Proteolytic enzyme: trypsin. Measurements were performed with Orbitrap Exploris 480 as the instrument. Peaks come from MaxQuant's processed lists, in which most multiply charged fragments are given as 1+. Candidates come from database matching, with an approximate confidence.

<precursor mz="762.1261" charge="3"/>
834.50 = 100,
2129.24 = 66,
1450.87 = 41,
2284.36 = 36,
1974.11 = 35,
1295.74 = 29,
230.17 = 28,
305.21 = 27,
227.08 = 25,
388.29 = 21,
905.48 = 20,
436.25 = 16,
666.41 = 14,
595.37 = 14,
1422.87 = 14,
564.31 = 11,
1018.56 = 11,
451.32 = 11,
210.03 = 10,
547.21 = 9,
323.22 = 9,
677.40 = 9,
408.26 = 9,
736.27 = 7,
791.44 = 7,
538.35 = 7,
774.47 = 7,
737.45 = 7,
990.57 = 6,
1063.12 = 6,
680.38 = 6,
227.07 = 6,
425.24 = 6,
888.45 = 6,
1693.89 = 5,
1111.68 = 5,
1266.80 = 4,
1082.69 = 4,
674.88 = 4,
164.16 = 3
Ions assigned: 451.32: y1 +K[TMTpro] | 538.35: y2 +S | 595.37: y3 +G | 666.41: y4 +A | 737.45: y5 +A | 834.50: y6 +P | 1266.80: y7 +K[TMTpro] | 436.25: b1 +[TMTpro]-M | 564.31: b2 +Q | 677.40: b3 +L | 791.44: b4 +N | 905.48: b5 +N | 1018.56: b6 +L | 1450.87: b7 +K[TMTpro] | 888.45: b5-NH3 | 408.26: a1 | 990.57: a6 | 1422.87: a7 | 2284.36: prec | 305.21: whole tag
Interpretation: [TMTpro]-MQLNNLK[TMTpro]PAAGSK[TMTpro] - almost certain
Modified residues: a TMTpro tag on the N-terminus, a TMTpro tag on K7 and a TMTpro tag on K13 | Molecular formula: C82[13C]21H177N21[15N]6O27S | Explained intensity: 56% | Bond coverage: 12 of 12 | Neutral mass: 2283.356 Da